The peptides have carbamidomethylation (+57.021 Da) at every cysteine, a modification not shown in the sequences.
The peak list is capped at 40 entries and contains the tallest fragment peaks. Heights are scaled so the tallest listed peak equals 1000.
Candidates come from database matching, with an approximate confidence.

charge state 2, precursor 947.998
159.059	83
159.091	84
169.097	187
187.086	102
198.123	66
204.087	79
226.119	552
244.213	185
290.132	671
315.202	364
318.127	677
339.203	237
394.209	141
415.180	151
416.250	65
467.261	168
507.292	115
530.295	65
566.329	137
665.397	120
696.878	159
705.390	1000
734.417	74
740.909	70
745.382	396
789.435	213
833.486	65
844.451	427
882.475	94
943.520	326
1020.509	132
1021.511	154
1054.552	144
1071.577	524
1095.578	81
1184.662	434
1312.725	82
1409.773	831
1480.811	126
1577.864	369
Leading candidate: MWPAPQIQVVSQNTPAK
Reliability: almost certain
Also possible: n/a
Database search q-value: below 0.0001
Measured neutral mass: 1893.981 Da
Interpreted peaks:
159.091 → imm(W)
169.097 → int. PA
198.123 → int. PQ-CO
226.119 → int. PQ
290.132 → a2
315.202 → y3
318.127 → b2
339.203 → int. PQI
394.209 → int. PAPQ
415.180 → b3
416.250 → y4
467.261 → int. PQIQ
507.292 → int. PAPQI
530.295 → y5
566.329 → int. PQIQV
665.397 → int. PQIQVV
696.878 → y13-NH3²⁺
705.390 → y13²⁺
740.909 → y14²⁺
745.382 → y7
789.435 → y15²⁺
844.451 → y8
882.475 → y16²⁺
943.520 → y9
1054.552 → y10-NH3
1071.577 → y10
1184.662 → y11
1312.725 → y12
1409.773 → y13
1480.811 → y14
1577.864 → y15

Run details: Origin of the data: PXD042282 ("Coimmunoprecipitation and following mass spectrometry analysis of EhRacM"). Material from Entamoeba histolytica HM-1:IMSS was analysed. The study asks which proteins bind the Rho small GTPase EhRacM, a negative regulator of macropinocytosis in Entamoeba histolytica. HA-tagged EhRacM and an empty HA vector (mock) were expressed in trophozoites, crosslinked, and immunoprecipitated with anti-HA. Three independent co-IP pairs were analysed by shotgun proteomics. Sample details: strain: HM-1:IMSS; material: trophozoites; genotype: empty vector (pEhEx-HA mock); treatment: DSP crosslinking; medium: BIS medium; extract: anti-HA co-immunoprecipitation eluate. Peptides were produced with trypsin as the protease. Data acquired on Orbitrap Fusion Lumos.